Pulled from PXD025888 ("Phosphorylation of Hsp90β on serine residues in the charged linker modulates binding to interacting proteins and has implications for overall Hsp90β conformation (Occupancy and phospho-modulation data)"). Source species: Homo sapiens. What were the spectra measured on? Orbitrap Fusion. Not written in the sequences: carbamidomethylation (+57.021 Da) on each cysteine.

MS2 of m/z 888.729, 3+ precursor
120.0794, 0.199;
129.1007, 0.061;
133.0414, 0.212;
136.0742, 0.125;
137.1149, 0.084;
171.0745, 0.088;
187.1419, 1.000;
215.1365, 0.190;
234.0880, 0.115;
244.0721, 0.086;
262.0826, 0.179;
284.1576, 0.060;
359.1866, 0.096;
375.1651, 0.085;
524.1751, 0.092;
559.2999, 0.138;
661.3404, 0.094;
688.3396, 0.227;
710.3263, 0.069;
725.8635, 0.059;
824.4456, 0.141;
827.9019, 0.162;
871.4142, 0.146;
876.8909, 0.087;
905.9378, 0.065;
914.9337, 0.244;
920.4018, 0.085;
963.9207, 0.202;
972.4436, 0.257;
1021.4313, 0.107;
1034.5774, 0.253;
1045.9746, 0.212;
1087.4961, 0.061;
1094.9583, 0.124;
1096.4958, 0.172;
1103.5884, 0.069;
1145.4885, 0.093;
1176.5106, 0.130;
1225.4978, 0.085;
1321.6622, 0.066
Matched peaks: y3 +SSR(+10.01) 359.1866 | y5 +TV 559.2999 | y6 +E 688.3396 | y7 +K(+8.01) 824.4456 | y9 +PI 1034.5774 | y12^2 +SMS(+79.97) 710.3263 | y15^2 +GFE 876.8909 | y16^2 +S 920.4018 | y17^2 +S 963.9207 | y18^2 +D 1021.4313 | y19^2 +F 1094.9583 | y20^2 +T 1145.4885 | y21^2 +C 1225.4978 | b2 +TI 215.1365 | b3 +C 375.1651 | y10-H3PO4 1103.5884 | y12-H3PO4 1321.6622 | y12-H3PO4^2 661.3404 | y13-H3PO4^2 725.8635 | y15-H3PO4^2 827.9019 | y16-H3PO4^2 871.4142 | y17-H3PO4^2 914.9337 | y18-H3PO4^2 972.4436 | y19-H3PO4^2 1045.9746 | y20-H3PO4^2 1096.4958 | y21-H3PO4^2 1176.5106 | a2 187.1419 | int(CT-CO) 234.0880 | int(CT-H2O) 244.0721 | int(CT) 262.0826 | int(CTFD) 524.1751 | immonium F 120.0794 | immonium C(cam) 133.0414
Possible identities:
1. TICTFDSSGFESMS(+79.97)PIK(+8.01)ETVSSR(+10.01) (good)
Chemical formula: C96[13C]12H173N22[15N]6O43PS2
Calculated monoisotopic mass: 2663.1615 Da
Intensity explained: 91%
Protein: Cell division cycle-associated protein 2 (CDCA2, Q69YH5)
Organism: Homo sapiens
Precursor neutral mass: 2663.165 Da
Order not fixed by the main ion series: T1-I2, G9-E11, S12-S14, P15-I16, T19-V20, S21-R23